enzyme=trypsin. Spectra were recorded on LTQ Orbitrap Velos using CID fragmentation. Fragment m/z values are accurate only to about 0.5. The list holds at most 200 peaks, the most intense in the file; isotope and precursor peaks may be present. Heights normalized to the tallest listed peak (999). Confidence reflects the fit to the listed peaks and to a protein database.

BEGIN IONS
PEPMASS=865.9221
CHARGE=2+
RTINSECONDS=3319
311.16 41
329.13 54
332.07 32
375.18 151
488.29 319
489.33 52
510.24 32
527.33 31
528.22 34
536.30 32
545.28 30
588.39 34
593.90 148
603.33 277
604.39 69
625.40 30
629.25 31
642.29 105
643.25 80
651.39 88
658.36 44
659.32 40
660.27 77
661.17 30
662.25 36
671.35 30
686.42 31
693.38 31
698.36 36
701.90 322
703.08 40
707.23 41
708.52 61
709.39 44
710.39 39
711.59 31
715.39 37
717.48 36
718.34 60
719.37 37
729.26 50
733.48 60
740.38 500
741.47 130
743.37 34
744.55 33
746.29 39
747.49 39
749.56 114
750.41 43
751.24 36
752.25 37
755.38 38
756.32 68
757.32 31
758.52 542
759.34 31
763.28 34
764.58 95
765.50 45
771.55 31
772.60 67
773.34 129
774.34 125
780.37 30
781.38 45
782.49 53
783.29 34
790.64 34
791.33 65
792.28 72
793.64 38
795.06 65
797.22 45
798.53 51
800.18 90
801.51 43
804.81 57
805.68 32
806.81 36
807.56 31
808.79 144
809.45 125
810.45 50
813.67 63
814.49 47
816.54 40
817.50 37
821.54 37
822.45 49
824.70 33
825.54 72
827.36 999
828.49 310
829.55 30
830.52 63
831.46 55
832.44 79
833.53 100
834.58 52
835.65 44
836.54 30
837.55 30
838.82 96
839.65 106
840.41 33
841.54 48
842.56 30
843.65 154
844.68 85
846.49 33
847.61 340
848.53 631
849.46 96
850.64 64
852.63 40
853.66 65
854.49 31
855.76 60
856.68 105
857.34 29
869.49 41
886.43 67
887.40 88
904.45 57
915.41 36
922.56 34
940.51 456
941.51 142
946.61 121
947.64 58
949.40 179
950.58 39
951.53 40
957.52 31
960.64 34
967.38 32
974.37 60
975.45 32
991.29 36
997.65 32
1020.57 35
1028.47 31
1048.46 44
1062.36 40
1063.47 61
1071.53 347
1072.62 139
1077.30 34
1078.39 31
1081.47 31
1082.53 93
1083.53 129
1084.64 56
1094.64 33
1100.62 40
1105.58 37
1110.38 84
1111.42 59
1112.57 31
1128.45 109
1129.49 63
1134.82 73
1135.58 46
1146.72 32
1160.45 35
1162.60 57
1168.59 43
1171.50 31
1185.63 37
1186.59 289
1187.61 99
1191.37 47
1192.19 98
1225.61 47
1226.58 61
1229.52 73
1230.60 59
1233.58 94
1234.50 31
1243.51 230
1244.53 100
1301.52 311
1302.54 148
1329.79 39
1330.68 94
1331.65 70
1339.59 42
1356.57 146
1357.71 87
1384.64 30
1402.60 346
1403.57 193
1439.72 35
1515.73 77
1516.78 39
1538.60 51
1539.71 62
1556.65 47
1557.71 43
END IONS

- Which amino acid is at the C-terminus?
  R (arginine).

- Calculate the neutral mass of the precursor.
  The expression (m/z − 1.00728) × 2 evaluates to 1729.830 Da.

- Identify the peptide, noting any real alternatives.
  NTLTDDMLSHDITVR (99%)

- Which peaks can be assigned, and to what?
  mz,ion
311.16,b3-H2O
329.13,b3
375.18,y3
488.29,y4
489.33,y4 iso1
528.22,b5-NH3
545.28,b5
593.90,y10 2+
603.33,y5
604.39,y5 iso1
642.29,b6-H2O
651.39,y11 2+
660.27,b6
661.17,b6 iso1
701.90,y12 2+
740.38,y6
741.47,y6 iso1
758.52,y13 2+
773.34,b7-H2O
791.33,b7
808.79,y14 2+
827.36,y7
828.49,y7 iso1
887.40,b8-NH3
904.45,b8
940.51,y8
941.51,y8 iso1
974.37,b9-NH3
975.45,b9-NH3 iso1
1071.53,y9
1072.62,y9 iso1
1110.38,b10-H2O
1128.45,b10
1129.49,b10 iso1
1168.59,y10-H2O
1186.59,y10
1187.61,y10 iso1
1243.51,b11
1244.53,b11 iso1
1301.52,y11
1302.54,y11 iso1
1339.59,b12-NH3
1356.57,b12
1357.71,b12 iso1
1384.64,y12-H2O
1402.60,y12
1403.57,y12 iso1
1515.73,y13
1516.78,y13 iso1
1539.71,b14-NH3
1556.65,b14
1557.71,b14 iso1